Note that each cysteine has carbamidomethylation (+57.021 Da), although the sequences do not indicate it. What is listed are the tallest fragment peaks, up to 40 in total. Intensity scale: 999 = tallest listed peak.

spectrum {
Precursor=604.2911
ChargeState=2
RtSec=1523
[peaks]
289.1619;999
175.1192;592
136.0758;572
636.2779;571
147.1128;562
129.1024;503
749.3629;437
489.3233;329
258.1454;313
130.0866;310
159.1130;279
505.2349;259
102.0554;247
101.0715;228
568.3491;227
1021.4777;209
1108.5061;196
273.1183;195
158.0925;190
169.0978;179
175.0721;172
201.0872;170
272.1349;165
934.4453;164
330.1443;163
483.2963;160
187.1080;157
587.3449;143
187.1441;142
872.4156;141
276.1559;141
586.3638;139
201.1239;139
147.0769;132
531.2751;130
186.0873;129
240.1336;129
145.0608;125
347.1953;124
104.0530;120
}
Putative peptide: VSSGQLMTDNR
Match probability: 0.99
Mods: none | Formula: C47H82N16O19S | Monoisotopic mass: 1206.5663 Da | Explained intensity: 53% | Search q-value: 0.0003 | Species: Drosophila melanogaster | Observed mass: 1206.568 Da | Order not fixed by the main ion series: G4-Q5, T8-D9
Peak annotations: 101.0715 -> Q immonium | 104.0530 -> M immonium | 145.0608 -> internal SG | 147.0769 -> internal SS-CO | 158.0925 -> y1-NH3 | 159.1130 -> a2 | 169.0978 -> b2-H2O | 175.0721 -> internal SS | 175.1192 -> y1 | 186.0873 -> internal GQ | 187.1080 -> b2 | 272.1349 -> y2-NH3 | 273.1183 -> internal SGQ | 289.1619 -> y2 | 505.2349 -> y4 | 636.2779 -> y5 | 749.3629 -> y6 | 934.4453 -> y8 | 1021.4777 -> y9 | 1108.5061 -> y10

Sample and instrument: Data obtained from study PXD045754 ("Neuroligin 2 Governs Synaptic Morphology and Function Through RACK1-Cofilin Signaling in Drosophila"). In terms of species, the sample is from Drosophila melanogaster. The sample: extract: affinity pull-down. The proteins had been digested by trypsin. These are HCD spectra acquired on Q Exactive.